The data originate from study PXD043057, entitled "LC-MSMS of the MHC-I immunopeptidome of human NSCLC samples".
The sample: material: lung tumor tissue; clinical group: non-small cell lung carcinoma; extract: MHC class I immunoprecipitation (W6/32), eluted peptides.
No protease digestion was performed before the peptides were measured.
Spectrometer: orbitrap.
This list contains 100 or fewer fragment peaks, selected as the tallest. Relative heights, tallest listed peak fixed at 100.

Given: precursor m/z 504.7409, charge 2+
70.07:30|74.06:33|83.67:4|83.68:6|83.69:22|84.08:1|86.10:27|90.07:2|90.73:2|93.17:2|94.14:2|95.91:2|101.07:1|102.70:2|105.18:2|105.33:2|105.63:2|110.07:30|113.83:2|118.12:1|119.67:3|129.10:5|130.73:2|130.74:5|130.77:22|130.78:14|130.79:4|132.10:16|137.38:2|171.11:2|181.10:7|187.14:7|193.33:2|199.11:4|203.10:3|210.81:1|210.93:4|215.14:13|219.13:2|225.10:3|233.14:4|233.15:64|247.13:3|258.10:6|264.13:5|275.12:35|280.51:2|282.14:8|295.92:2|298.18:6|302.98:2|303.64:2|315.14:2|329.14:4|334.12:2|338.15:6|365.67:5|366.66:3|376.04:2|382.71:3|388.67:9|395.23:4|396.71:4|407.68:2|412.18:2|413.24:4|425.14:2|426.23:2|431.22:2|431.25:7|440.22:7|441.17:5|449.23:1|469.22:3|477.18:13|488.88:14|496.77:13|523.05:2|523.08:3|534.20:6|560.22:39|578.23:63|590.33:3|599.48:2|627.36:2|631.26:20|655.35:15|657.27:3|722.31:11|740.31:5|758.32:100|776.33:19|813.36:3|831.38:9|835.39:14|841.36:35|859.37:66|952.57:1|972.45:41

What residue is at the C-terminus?
That is leucine or isoleucine (L/I).

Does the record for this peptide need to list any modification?
No modifications to list.

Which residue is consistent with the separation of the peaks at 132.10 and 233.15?
Observed 101.05, residue mass 101.05, matched to threonine (T).

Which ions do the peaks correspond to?
imm P = 70.07; imm T = 74.06; imm L/I = 86.10; imm H = 110.07; y1 = 132.10; int(TP-CO) = 171.11; int(TP-H2O) = 181.10; int(TP) = 199.11; int(TT) = 203.10; y2-H2O = 215.14; int(HS) = 225.10; y2 = 233.15; a2 = 247.13; b2 = 275.12; b6-H2O^2 = 329.14; b6^2 = 338.15; b7^2 = 388.67; y4-H2O = 413.24; y4 = 431.25; int(HSDT) = 441.17; b4 = 477.18; b5-H2O = 560.22; b5 = 578.23; b6-H2O = 657.27; b7-H2O = 758.32; b7 = 776.33; b8-H2O = 859.37

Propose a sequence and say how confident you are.
HHSDTPTTL - confident, 99%

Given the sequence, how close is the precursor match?
That is an error of 0.0 ppm, since the calculated m/z is 504.7409.